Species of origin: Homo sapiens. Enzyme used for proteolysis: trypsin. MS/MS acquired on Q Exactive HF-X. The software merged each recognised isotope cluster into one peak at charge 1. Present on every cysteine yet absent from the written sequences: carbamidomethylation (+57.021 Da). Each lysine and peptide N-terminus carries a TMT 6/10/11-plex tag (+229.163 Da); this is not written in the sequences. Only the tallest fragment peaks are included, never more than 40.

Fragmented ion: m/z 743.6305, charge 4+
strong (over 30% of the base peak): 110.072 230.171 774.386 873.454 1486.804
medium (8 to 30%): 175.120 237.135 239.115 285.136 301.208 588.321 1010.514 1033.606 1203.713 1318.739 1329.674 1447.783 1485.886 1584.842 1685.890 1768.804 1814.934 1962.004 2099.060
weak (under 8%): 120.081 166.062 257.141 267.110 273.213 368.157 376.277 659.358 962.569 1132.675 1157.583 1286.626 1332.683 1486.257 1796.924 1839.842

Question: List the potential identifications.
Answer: ATGEADVHFETHEDAVAAMLKDR [very high, 99%]

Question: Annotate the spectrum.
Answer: immonium H (110.072), immonium F (120.081), y(1) (175.120), tag ion (230.171), internal-VH (237.135), internal-TH (239.115), internal-HF-28 (257.141), internal-HE (267.110), a(1) (273.213), internal-HF (285.136), b(1) (301.208), internal-ETH (368.157), b(4) (588.321), b(5) (659.358), b(6) (774.386), b(7) (873.454), y(6) (962.569), b(8) (1010.514), y(7) (1033.606), y(8) (1132.675), b(9) (1157.583), y(9) (1203.713), b(10) (1286.626), y(10) (1318.739), b(21)-18^2 (1332.683), y(11) (1447.783), p^2 (1486.257), y(12) (1584.842), y(13) (1685.890), b(14) (1768.804), y(14)-18 (1796.924), y(14) (1814.934), b(15) (1839.842), y(15) (1962.004), y(16) (2099.060)